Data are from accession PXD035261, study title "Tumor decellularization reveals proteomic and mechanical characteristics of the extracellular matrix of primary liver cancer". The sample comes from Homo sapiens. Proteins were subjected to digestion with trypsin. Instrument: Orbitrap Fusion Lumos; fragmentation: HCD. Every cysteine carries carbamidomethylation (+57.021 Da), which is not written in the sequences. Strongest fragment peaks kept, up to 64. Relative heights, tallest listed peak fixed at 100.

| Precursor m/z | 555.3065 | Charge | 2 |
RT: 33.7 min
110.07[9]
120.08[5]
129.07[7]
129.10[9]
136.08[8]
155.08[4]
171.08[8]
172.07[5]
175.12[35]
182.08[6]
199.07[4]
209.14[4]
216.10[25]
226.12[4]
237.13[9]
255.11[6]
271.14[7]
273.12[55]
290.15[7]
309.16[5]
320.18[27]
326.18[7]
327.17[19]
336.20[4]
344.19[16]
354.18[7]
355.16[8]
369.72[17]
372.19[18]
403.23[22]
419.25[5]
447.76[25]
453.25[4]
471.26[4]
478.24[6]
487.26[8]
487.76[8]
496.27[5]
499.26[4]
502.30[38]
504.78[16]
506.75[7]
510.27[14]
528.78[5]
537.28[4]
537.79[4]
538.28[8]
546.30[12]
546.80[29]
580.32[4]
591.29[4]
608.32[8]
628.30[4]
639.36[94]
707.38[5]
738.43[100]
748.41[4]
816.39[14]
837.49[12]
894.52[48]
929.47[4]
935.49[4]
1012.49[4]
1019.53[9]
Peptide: TNGVVHVIDR, secure, 99%
Formula: C47H80N16O15 | Monoisotopic mass: 1108.5989 Da | Precursor mass error: -0.4 ppm | Intensity explained: 79% | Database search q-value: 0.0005 | From protein: Periostin (POSTN, Q15063) | Neutral mass: 1108.598 Da
Fragment assignments:
110.07  imm. H
172.07  internal NG
175.12  y1
199.07  b2-NH3
209.14  internal VH-CO
216.10  b2
237.13  internal VH
255.11  b3-H2O
271.14  internal NGV
273.12  b3
290.15  y2
320.18  y5++
336.20  internal VVH
344.19  a4
354.18  b4-H2O
355.16  b4-NH3
369.72  y6++
372.19  b4
403.23  y3
419.25  y7++
447.76  y8++
453.25  b5-H2O
471.26  b5
496.27  y9-NH3++
502.30  y4
504.78  y9++
546.30  p-H2O++
546.80  p-NH3++
580.32  a6
591.29  b6-NH3
608.32  b6
639.36  y5
707.38  b7
738.43  y6
837.49  y7
894.52  y8
935.49  b9